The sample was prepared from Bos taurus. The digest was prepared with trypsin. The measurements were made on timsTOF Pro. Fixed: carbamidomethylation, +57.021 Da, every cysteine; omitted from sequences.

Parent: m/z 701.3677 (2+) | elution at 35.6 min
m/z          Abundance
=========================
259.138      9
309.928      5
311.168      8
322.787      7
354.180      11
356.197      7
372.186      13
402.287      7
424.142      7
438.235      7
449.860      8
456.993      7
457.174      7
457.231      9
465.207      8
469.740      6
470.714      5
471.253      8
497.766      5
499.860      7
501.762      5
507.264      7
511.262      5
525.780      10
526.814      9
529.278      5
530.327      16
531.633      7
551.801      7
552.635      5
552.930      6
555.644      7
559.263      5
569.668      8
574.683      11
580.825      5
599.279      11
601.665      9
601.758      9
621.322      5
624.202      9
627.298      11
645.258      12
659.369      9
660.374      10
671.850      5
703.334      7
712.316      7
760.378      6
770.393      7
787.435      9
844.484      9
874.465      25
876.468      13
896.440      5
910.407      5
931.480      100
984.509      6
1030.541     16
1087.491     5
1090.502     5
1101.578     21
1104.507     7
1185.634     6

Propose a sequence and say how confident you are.
  AATGAVGSQEELLR - near certain, 99%

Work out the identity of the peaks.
{"931.480": "y8", "874.465": "y7", "1101.578": "y10", "530.327": "y4", "1030.541": "y9", "372.186": "b5", "354.180": "b5-H2O", "659.369": "y5", "787.435": "y6", "457.231": "y8-H2O++", "471.253": "b6", "507.264": "y9-NH3++", "770.393": "y6-NH3", "621.322": "y12-H2O++"}

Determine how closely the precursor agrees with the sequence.
From the calculated m/z, 701.3703, an error of -3.6 ppm follows.

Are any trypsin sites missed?
None present.

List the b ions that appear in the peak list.
b5 and b6.